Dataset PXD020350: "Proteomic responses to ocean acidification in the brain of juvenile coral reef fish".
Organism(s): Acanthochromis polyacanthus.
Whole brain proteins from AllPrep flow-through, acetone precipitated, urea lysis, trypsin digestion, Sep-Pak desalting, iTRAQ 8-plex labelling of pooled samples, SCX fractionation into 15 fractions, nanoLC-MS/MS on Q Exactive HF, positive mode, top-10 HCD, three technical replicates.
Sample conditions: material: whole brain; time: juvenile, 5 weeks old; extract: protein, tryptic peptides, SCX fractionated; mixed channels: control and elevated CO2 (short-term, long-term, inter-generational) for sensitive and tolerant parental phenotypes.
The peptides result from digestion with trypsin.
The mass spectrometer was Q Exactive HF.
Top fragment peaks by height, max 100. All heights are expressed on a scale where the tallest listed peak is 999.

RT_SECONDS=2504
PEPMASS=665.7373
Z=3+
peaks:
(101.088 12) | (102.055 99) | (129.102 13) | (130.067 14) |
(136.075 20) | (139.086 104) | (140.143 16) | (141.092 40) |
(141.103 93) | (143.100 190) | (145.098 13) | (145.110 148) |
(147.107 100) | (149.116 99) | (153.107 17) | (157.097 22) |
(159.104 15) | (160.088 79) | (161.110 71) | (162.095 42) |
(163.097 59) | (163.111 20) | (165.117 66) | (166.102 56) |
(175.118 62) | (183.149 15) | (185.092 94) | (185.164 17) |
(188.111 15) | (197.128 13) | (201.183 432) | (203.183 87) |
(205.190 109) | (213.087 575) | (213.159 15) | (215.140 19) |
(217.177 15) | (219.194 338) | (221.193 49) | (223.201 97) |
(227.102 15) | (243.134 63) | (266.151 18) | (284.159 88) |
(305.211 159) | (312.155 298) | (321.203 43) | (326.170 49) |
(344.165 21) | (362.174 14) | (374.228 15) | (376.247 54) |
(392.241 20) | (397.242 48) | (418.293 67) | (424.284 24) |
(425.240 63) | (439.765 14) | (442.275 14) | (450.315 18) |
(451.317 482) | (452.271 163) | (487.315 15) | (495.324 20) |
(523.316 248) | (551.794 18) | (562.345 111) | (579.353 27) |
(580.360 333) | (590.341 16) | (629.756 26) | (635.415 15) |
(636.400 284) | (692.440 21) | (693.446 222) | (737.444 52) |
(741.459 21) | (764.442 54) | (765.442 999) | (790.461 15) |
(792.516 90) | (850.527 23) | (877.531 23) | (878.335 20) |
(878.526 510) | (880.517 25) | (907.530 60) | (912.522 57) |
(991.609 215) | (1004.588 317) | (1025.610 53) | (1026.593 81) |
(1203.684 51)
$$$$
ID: [iTRAQ8plex]-FALEILPDVLEK[iTRAQ8plex]
How sure: very high, 99%
Formula: C80[13C]14H155N19[15N]2O25 | Mass error: -0.6 ppm | Explained intensity: 60% | Bond coverage: 10 of 11 | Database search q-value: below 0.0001 | Order not fixed by the main ion series: F1-A2
Labelled peaks: 451.32 (y1+ +K[iTRAQ8plex]) | 580.36 (y2+ +E) | 693.45 (y3+ +L) | 792.52 (y4+ +V) | 907.53 (y5+ +D) | 1004.59 (y6+ +P) | 523.32 (b2+ +[iTRAQ8plex]-FA) | 636.40 (b3+ +L) | 765.44 (b4+ +E) | 878.53 (b5+ +I) | 991.61 (b6+ +L) | 1203.68 (b8+ +PD) | 562.35 (y2-H2O+) | 424.28 (a1+) | 495.32 (a2+) | 737.44 (a4+) | 850.53 (a5+) | 185.09 (internal-PD-CO) | 185.16 (internal-VL-CO) | 213.09 (internal-PD) | 213.16 (internal-VL) | 215.14 (internal-LE-CO) | 243.13 (internal-LE) | 312.16 (internal-PDV) | 326.17 (internal-LPD) | 425.24 (internal-LPDV) | 102.06 (imm. E) | 305.21 (cleaved tag)